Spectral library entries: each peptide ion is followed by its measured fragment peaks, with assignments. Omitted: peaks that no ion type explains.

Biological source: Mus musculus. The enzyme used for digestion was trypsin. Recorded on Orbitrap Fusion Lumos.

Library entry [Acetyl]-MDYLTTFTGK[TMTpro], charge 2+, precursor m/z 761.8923
120.0803 : 4180 imm F
136.0752 : 10000 imm Y
146.0631 : 510 a1
174.0578 : 1467 b1
215.1384 : 886 int LT
251.1022 : 2306 int DY-CO
279.0969 : 684 int DY
289.0845 : 3977 b2
305.2138 : 2598 tag ion
424.1528 : 3103 a3
451.3189 : 5869 y1
452.1478 : 4338 b3
508.3401 : 3630 y2
565.2321 : 1326 b4
609.3878 : 4495 y3
756.4553 : 2507 y4
857.5043 : 511 y5
958.5509 : 562 y6
Estimated confidence: confident

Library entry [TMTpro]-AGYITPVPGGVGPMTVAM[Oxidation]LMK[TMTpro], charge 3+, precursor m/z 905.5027
136.0752 : 3564 imm Y
155.0810 : 3052 int PG
169.1330 : 1153 int PV-CO
183.1123 : 798 int TV-H2O
197.1279 : 1059 int PV
199.1071 : 791 int TP
201.1231 : 876 int TV
212.1024 : 2201 int PGG
305.2137 : 2742 tag ion
311.1707 : 1350 int VPGG
318.1446 : 739 int VAM[Oxidation]
348.2561 : 925 a1
368.1917 : 945 int PGGVG
376.2506 : 2649 b1
433.2718 : 2069 b2
451.3190 : 10000 y1
568.3392 : 2081 a3
582.3593 : 4199 y2
596.3352 : 7178 b3
695.4433 : 1934 y3
709.4188 : 6304 b4
778.4807 : 1470 y4-CH4SO
792.4564 : 2250 b5-H2O
810.4665 : 7783 b5
849.5161 : 3970 y5-CH4SO
913.5147 : 1560 y5
978.5870 : 792 a7
979.5961 : 805 a7 isotope
1006.5866 : 7251 b7
Estimated confidence: confident

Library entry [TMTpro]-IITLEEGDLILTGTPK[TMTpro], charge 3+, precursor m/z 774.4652
187.1435 : 481 int IT-CO
215.1384 : 859 int IT
243.1332 : 985 int LE
259.0917 : 1091 int EE
274.6893 : 702 y2++
284.0870 : 1007 int EGD-H2O
302.0976 : 1165 int EGD
305.2137 : 1562 tag ion
390.3029 : 1197 a1
418.2975 : 3799 b1
431.1401 : 552 int EEGD
451.3190 : 5581 y1
531.3817 : 3003 b2
548.3718 : 10000 y2
614.4185 : 1729 b3-H2O
632.4291 : 4465 b3
649.4186 : 564 y3
688.4301 : 671 y4-H2O
706.4407 : 1996 y4
727.5021 : 2932 b4-H2O
745.5127 : 5977 b4
789.4774 : 561 y5-H2O
807.4876 : 1541 y5
874.5550 : 7021 b5
902.5616 : 754 y6-H2O
920.5718 : 926 y6
1003.5975 : 882 b6
1175.6448 : 9668 b8
1288.7291 : 1737 b9
1401.8121 : 448 b10
Estimated confidence: confident